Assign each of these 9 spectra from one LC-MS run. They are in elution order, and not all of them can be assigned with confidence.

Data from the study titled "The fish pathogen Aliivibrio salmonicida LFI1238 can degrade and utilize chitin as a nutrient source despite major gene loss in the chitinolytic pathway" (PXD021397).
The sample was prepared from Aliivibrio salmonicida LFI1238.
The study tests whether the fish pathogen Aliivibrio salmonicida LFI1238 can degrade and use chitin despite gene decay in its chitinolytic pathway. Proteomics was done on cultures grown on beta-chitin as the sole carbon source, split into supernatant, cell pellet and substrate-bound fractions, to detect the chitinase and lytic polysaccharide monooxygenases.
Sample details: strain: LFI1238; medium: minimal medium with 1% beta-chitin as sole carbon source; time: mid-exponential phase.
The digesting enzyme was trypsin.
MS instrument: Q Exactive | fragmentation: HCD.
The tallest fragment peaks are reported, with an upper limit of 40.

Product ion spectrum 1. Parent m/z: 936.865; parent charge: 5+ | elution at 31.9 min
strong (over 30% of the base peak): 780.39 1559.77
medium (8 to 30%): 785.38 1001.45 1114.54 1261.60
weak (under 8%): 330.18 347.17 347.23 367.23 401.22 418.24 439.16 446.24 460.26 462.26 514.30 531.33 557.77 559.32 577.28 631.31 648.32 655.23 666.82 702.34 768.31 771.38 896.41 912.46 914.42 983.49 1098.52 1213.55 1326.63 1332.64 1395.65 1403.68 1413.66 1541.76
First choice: unassigned

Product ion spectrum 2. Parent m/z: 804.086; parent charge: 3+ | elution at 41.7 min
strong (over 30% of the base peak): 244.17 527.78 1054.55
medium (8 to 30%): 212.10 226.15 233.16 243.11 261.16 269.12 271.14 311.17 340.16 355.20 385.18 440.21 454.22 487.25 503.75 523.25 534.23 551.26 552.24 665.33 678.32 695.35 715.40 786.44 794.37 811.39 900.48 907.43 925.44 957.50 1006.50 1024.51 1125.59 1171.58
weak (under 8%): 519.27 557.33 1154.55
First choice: unassigned

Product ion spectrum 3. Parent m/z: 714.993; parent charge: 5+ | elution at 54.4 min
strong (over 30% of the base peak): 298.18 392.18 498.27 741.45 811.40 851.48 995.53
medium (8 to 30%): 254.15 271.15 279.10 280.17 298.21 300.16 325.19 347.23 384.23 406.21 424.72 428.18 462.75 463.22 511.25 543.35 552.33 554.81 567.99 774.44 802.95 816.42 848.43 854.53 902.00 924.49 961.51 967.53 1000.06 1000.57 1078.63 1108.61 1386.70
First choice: unknown
Seems to contain ions of: NRLPAGSDLALYDIAPVTPGVAADLSHIPTPVSIK, charge 5, m/z 714.59; its peaks: b2 271.15, y3 347.23, b3 384.23, y5 543.35, b5 552.33, y7 741.45, b8 811.40, y8 854.53, b9 924.49, b10 995.53, y10 1078.63, b11 1108.61, b13 1386.70

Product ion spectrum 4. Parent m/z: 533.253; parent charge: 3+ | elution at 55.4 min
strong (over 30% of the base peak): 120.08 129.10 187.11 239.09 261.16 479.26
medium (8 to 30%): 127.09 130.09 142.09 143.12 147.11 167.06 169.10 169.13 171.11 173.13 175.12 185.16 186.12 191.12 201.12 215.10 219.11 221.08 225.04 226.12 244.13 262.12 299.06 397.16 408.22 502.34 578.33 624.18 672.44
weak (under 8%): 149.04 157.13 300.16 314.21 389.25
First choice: unidentified

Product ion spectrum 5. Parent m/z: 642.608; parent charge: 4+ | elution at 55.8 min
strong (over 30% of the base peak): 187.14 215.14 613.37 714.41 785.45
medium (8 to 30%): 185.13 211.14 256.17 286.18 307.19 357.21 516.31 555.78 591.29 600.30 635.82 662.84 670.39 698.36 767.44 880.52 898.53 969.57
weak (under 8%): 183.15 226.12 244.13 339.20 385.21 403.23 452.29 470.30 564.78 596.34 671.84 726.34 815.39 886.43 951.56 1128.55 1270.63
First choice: no peptide assigned
Seems to contain ions of: TIAAIEAGDKEAATAALAIATPLLDR, charge 4, m/z 642.36; its peaks: b2 215.14, b3 286.18, b4 357.21, y3 403.23, b5 470.30, y4 516.31, y5 613.37, y6 714.41, y7 785.45, y8 898.53, y9 969.57

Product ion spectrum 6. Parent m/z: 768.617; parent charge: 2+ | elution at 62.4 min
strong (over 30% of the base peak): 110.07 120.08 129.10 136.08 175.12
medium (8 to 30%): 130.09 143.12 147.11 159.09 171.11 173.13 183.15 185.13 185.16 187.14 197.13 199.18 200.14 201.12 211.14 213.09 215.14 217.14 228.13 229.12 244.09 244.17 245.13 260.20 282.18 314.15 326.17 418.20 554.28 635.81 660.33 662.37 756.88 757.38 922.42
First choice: no peptide assigned

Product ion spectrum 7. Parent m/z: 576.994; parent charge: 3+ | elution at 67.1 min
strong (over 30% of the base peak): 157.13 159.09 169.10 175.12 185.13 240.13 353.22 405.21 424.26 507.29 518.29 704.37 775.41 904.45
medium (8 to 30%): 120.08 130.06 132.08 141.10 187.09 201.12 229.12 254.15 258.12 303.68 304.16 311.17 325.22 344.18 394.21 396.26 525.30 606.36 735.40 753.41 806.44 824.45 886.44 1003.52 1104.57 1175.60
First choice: KAVHFGAGNIGRGFIGK (0.55)
Fragment annotation:
mz,ion
424.26,y8^2+
141.10,b3-H2O^2+
120.08,immonium F

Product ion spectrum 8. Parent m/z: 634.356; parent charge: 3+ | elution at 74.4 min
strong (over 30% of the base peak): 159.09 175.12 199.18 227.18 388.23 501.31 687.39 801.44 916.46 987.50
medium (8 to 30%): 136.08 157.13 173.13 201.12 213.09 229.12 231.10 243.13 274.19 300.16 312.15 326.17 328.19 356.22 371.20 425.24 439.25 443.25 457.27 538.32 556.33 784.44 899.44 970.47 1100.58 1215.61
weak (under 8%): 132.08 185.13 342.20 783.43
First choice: unidentified

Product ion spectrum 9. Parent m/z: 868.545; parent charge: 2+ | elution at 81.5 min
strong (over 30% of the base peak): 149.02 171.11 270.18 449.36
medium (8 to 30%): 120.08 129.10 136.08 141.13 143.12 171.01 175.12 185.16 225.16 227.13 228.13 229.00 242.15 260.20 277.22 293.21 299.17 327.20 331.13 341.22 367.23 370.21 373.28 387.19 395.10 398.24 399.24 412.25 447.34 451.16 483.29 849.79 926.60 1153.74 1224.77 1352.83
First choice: unidentified
Seems to contain ions of: VAVIGAAGGIGQALALLLK, charge 2, m/z 868.04; its peaks: b2 171.11, y2 260.20, b3 270.18, y3 373.28, y9 926.60, y12 1153.74, y13 1224.77, y15 1352.83